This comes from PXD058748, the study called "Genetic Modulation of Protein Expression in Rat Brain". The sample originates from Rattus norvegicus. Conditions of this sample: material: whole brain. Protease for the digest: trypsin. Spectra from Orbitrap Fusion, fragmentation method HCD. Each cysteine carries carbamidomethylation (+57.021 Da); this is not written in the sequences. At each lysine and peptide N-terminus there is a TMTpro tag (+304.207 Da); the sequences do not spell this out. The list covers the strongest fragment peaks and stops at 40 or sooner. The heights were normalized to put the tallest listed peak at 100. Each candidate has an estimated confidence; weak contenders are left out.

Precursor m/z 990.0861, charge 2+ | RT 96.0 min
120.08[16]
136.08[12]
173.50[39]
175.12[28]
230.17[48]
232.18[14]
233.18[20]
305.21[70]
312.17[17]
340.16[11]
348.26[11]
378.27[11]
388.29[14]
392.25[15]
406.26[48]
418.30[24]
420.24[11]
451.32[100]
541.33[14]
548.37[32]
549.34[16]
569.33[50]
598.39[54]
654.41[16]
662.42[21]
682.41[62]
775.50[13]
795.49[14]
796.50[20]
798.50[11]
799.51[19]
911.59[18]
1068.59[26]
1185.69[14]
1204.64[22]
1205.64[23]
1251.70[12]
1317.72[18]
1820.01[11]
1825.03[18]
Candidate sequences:
1. TYLLGTDLSIFK [very high, 99%]
Formula: C81[13C]14H153N15[15N]4O25
Calculated monoisotopic mass: 1978.1636 Da
Bond coverage: 8 of 11
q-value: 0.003
From protein: Syndetin (Vps50, F1LSG8)
Species: Rattus norvegicus
Observed mass: 1978.158 Da
Stretches of unproven order: G5-D7, S9-I10
What each peak is: imm F 120.08 | imm Y 136.08 | cleaved tag 305.21 | a1 378.27 | b1 406.26 | y1 451.32 | a2 541.33 | b2 569.33 | y2 598.39 | a3 654.41 | b3 682.41 | b4 795.49 | y4 798.50 | y5 911.59 | b7 1068.59